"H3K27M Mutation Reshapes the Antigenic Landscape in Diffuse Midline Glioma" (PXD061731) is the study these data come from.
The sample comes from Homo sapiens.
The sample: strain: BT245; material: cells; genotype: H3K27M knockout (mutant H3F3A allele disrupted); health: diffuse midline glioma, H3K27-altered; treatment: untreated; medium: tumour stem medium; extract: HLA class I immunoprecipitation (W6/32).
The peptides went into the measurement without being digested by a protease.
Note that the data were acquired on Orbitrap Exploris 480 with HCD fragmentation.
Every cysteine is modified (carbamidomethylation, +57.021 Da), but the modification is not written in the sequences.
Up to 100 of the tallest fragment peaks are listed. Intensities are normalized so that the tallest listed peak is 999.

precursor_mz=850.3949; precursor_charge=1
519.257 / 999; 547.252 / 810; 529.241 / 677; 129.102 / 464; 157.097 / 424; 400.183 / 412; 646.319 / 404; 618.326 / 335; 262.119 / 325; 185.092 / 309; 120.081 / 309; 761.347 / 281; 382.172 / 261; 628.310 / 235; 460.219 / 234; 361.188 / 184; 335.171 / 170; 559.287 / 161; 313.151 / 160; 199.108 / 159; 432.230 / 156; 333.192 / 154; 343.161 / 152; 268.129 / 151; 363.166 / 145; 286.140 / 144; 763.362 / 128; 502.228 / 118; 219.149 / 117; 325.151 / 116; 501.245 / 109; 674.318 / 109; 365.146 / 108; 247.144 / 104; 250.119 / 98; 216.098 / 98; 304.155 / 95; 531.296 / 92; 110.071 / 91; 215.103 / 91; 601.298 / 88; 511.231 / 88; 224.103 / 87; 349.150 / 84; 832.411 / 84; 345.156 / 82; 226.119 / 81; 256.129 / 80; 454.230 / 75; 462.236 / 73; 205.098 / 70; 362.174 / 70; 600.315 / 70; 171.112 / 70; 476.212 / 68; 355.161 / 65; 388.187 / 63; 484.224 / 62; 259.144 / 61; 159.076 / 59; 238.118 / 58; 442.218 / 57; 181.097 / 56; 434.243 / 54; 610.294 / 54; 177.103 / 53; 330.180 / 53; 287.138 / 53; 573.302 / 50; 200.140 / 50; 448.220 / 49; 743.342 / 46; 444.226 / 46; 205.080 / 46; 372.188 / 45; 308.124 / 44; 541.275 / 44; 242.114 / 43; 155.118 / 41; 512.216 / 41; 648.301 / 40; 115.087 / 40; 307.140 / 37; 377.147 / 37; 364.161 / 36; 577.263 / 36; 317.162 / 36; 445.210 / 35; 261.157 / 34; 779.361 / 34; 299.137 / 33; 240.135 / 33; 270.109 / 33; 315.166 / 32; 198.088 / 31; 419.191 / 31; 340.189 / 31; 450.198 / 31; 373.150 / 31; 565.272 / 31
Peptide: SPTGGFVDA (high)
Modified residues: none
Elemental formula: C37H55N9O14
Intensity explained: 61%
Source protein: E1A-binding protein p400 (EP400, Q96L91)
Neutral mass: 849.388 Da
Fragment assignments: imm(F) = 120.081; a(2) = 157.097; b(2) = 185.092; internal TGG-H2O = 198.088; y(2) = 205.080; internal TGG = 216.098; internal PTG-H2O = 238.118; internal PTG = 256.129; internal GGF = 262.119; b(3) = 286.140; internal PTGG = 313.151; a(4) = 315.166; b(4)-H2O = 325.151; b(4) = 343.161; internal GGFV = 361.188; internal FVD = 362.174; internal TGGF = 363.166; a(5) = 372.188; b(5)-H2O = 382.172; b(5) = 400.183; internal GFVD = 419.191; internal PTGGF = 460.219; a(6) = 519.257; b(6)-H2O = 529.241; b(6) = 547.252; internal PTGGFV = 559.287; a(7) = 618.326; b(7)-H2O = 628.310; b(7) = 646.319; y(7)-H2O = 648.301; b(8)-H2O = 743.342; b(8) = 761.347; y(8) = 763.362